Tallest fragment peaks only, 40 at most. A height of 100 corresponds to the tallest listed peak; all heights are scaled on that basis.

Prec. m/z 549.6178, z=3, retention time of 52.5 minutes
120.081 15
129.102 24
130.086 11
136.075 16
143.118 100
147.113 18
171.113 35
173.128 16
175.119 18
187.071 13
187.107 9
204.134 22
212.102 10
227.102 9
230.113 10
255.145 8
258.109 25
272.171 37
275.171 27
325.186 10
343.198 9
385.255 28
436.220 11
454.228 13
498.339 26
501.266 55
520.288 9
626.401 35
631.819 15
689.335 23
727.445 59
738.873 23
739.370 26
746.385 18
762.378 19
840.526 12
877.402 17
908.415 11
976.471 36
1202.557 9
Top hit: AVVDYLDRVDPEAGK - secure, 99%
PTMs: none
Chemical formula: C72H115N19O25
Calculated monoisotopic mass: 1645.8312 Da
Share of listed intensity explained: 46%
Bonds covered: 7 of 14
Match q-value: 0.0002
Source protein: Erythromycin esterase (ASPBRDRAFT_129440, A0A1L9UFT1)
Position in protein: 163-177
Species: Aspergillus brasiliensis
Fragment assignments: 143.118 [a2], 501.266 [y5], 171.113 [b2], 275.171 [y3], 739.370 [y13(2+) M+1], 129.102 [y1-H2O], 689.335 [y12(2+)], 738.873 [y13(2+)], 204.134 [y2], 147.113 [y1], 136.075 [imm. Y], 631.819 [y11(2+)], 130.086 [y1-NH3], 187.107 [y2-NH3]
Probably mixed in: EGALTQILPR [z=2] - 175.119 [y1], 187.071 [b2], 258.109 [b3], 272.171 [y2], 385.255 [y3], 498.339 [y4], 626.401 [y5], 727.445 [y6], 840.526 [y7]

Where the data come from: Sample organism: Aspergillus brasiliensis CBS 101740. Experimental condition: strain: CBS 101740; material: conidia; treatment: untreated control; dose: 0 J/cm2. enzyme=trypsin. The peptides were measured on Q Exactive HF.